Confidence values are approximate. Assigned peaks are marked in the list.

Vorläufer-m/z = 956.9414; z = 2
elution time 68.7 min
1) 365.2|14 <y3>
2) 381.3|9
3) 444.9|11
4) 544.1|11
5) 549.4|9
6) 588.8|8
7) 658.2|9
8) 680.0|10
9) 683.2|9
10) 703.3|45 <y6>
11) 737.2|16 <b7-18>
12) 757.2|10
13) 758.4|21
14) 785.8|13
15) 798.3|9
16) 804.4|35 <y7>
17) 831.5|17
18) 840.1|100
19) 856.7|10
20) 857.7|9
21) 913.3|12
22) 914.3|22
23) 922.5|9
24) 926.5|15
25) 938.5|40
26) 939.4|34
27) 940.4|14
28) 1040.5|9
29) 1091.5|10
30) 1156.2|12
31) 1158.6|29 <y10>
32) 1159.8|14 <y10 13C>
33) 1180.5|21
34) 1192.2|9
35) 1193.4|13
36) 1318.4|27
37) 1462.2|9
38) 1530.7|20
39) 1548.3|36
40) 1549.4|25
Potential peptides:
- GSMTMSC[Carbamidomethyl]PWATPQLPDK[Label:13C(6)], 0.90
Modified residues: carbamidomethylation on C7 and a heavy SILAC label on K17
Formula: C75[13C]6H127N21O26S3
Precursor mass error: +3.0 ppm
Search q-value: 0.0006
Protein: Monofunctional C1-tetrahydrofolate synthase, mitochondrial (Mthfd1l, Q3V3R1)
Location: 243-259
Species: Mus musculus
Neutral mass: 1911.868 Da
Stretches of unproven order: G1-C7, P8-A10, P12-L14, P15-K17

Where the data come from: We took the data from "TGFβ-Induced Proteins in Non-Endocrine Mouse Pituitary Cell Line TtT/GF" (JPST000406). The specimen is from Mus musculus. Sample details: strain: TtT/GF; material: cultured cells; silac mix: vehicle (light) and SB431542 TGFβ receptor I inhibitor (heavy); fraction: fraction 9. The proteins underwent trypsin digestion. Measured on LTQ Orbitrap. Fragment masses are of low resolution, good to about 0.5 m/z.